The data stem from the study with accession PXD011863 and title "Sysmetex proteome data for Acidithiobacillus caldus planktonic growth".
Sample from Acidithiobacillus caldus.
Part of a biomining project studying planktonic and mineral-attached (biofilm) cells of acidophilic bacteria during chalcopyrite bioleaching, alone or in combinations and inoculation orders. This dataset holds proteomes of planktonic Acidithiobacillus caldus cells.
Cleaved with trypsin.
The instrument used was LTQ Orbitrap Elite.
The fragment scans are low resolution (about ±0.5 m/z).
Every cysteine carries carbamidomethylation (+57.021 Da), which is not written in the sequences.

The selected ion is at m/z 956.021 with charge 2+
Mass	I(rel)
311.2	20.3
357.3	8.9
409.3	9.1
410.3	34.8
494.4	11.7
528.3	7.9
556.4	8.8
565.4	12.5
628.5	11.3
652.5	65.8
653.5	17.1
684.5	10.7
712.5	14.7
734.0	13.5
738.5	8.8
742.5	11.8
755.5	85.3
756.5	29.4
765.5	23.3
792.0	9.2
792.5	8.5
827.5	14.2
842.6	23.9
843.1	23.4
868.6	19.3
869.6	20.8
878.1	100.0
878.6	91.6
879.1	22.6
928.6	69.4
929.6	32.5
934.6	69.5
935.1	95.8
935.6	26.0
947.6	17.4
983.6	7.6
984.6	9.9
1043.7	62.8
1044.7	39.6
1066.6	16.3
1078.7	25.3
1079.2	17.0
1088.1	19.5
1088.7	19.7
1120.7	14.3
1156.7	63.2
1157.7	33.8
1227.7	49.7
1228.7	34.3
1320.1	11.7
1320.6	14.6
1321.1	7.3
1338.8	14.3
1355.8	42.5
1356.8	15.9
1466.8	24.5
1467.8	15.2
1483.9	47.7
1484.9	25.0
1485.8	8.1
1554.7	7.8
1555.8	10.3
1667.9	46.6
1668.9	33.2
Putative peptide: [Carbamyl]-IATVQQAIDYISAHLPK
Reliability: likely, 65%
Observed mass: 1910.027 Da
What each peak is:
* 311.2 = b3-H2O
* 357.3 = y3
* 410.3 = b4-H2O
* 494.4 = y4
* 528.3 = a5
* 556.4 = b5
* 565.4 = y5
* 652.5 = y6
* 653.5 = y6 M+1
* 684.5 = b6
* 738.5 = b7-NH3
* 742.5 = y13++
* 755.5 = b7
* 756.5 = b7 M+1
* 765.5 = y7
* 792.0 = y14++
* 842.6 = y15++
* 868.6 = b8
* 878.1 = y16++
* 928.6 = y8
* 929.6 = y8 M+1
* 983.6 = b9
* 1043.7 = y9
* 1044.7 = y9 M+1
* 1156.7 = y10
* 1157.7 = y10 M+1
* 1227.7 = y11
* 1228.7 = y11 M+1
* 1338.8 = y12-NH3
* 1355.8 = y12
* 1356.8 = y12 M+1
* 1466.8 = y13-NH3
* 1467.8 = y13-NH3 M+1
* 1483.9 = y13
* 1484.9 = y13 M+1
* 1554.7 = b14
* 1667.9 = b15
* 1668.9 = b15 M+1